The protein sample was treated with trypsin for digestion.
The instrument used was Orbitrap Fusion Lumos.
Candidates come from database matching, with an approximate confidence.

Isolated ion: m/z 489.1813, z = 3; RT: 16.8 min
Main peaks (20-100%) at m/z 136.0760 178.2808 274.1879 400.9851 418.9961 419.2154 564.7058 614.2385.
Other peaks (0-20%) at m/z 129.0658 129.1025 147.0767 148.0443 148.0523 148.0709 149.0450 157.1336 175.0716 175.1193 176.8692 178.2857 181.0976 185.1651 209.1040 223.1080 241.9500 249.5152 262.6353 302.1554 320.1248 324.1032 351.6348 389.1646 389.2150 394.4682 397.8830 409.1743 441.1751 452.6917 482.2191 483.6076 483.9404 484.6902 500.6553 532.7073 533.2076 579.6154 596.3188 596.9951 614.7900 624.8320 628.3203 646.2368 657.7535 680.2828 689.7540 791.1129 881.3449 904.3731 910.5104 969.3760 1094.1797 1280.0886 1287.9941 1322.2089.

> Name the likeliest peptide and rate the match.
SSYC[+57.0215]SHM[+15.9949]DC[+57.0215]FR
Posterior probability: 0.99

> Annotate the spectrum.
136.0760: imm Y
147.0767: a2
175.0716: b2
175.1193: y1
320.1248: b3-H2O
409.1743: y6-CH4SO²⁺
441.1751: y6²⁺
452.6917: y7-CH4SO²⁺
482.2191: y3
484.6902: y7²⁺
532.7073: y8-CH4SO²⁺
533.2076: y8-CH4SO²⁺ iso1
564.7058: y8²⁺
614.2385: y9-CH4SO²⁺
646.2368: y9²⁺
657.7535: y10-CH4SO²⁺
680.2828: y5-CH4SO
689.7540: y10²⁺
881.3449: y6
904.3731: y7-CH4SO